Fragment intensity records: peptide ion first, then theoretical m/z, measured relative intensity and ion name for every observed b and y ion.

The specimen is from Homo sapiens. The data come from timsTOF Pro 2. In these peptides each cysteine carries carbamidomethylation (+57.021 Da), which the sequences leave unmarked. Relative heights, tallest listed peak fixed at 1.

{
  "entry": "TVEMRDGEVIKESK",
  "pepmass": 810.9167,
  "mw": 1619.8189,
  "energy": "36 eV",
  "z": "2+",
  "peaks": [[363.187, 0.589, "y3"], [491.282, 0.712, "y4"], [617.308, 0.562, "b5"], [732.334, 0.329, "b6"], [889.499, 0.685, "y8"], [1017.467, 0.781, "b9"], [1130.551, 1.000, "b10"], [1160.627, 0.466, "y10"], [1258.646, 0.740, "b11"]]
}

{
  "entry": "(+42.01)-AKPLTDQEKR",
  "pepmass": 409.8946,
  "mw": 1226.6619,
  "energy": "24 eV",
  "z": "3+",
  "peaks": [[388.698, 0.224, "y6 2+"], [445.241, 0.202, "y7 2+"], [493.767, 1.000, "y8 2+"], [557.814, 0.206, "y9 2+"], [560.315, 0.166, "y4"], [675.342, 0.220, "y5"], [776.390, 0.202, "y6"], [889.474, 0.282, "y7"]]
}

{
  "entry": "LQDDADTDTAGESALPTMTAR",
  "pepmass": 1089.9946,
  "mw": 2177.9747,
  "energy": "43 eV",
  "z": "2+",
  "peaks": [[347.204, 0.412, "y3"], [478.244, 0.507, "y4"], [543.241, 0.529, "b5"], [579.292, 0.081, "y5"], [658.268, 0.493, "b6"], [676.345, 1.000, "y6"], [759.316, 0.390, "b7"], [789.429, 0.478, "y7"], [860.466, 0.287, "y8"], [874.342, 0.412, "b8"], [947.498, 0.074, "y9"], [975.390, 0.294, "b9"], [1046.427, 0.331, "b10"], [1103.449, 0.309, "b11"], [1133.562, 0.434, "y11"], [1204.599, 0.250, "y12"], [1232.491, 0.485, "b12"], [1305.647, 0.235, "y13"], [1420.674, 0.309, "y14"], [1503.645, 0.471, "b15"], [1521.721, 0.088, "y15"], [1636.748, 0.302, "y16"]]
}

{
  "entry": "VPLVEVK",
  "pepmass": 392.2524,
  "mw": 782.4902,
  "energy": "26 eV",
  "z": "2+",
  "peaks": [[197.128, 0.095, "b2"], [310.213, 0.255, "b3"], [375.224, 0.429, "y3"], [409.281, 0.472, "b4"], [538.324, 0.128, "b5"], [587.376, 0.666, "y5"], [637.392, 0.192, "b6"], [684.429, 1.000, "y6"]]
}

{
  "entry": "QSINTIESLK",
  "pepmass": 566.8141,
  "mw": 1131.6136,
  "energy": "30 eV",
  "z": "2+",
  "peaks": [[329.182, 0.220, "b3"], [347.229, 0.697, "y3"], [476.271, 1.000, "y4"], [544.273, 0.413, "b5"], [589.356, 0.092, "y5"], [690.403, 0.615, "y6"], [804.446, 0.816, "y7"], [873.431, 0.092, "b8"], [917.530, 0.679, "y8"], [1004.562, 0.220, "y9"]]
}

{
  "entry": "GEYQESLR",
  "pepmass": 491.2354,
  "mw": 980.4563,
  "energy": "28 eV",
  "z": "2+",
  "peaks": [[288.203, 0.032, "y2"], [350.135, 0.047, "b3"], [375.235, 0.261, "y3"], [478.193, 0.023, "b4"], [504.278, 0.753, "y4"], [607.236, 0.025, "b5"], [632.336, 1.000, "y5"], [795.400, 0.873, "y6"], [807.352, 0.021, "b7"]]
}

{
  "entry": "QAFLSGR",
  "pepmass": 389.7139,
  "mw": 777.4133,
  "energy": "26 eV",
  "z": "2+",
  "peaks": [[232.140, 0.175, "y2"], [319.172, 0.966, "y3"], [432.257, 0.673, "y4"], [579.325, 1.000, "y5"], [604.309, 0.037, "b6"], [650.362, 0.591, "y6"]]
}

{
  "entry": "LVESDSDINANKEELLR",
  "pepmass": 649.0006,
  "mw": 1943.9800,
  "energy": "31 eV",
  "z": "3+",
  "peaks": [[213.160, 0.127, "b2"], [288.203, 0.048, "y2"], [342.202, 0.091, "b3"], [429.234, 0.062, "b4"], [530.330, 0.099, "y4"], [543.799, 0.123, "y9 2+"], [600.341, 0.143, "y10 2+"], [657.854, 0.286, "y11 2+"], [659.372, 0.117, "y5"], [701.370, 0.145, "y12 2+"], [746.320, 0.022, "b7"], [758.884, 0.225, "y13 2+"], [787.467, 0.050, "y6"], [802.400, 0.513, "y14 2+"], [829.399, 0.107, "b15 2+"], [859.404, 0.149, "b8"], [866.921, 1.000, "y15 2+"], [901.510, 0.068, "y7"], [916.455, 0.187, "y16 2+"], [972.547, 0.095, "y8"], [1044.484, 0.135, "b10"], [1086.590, 0.093, "y9"], [1199.674, 0.020, "y10"], [1516.760, 0.083, "y13"]]
}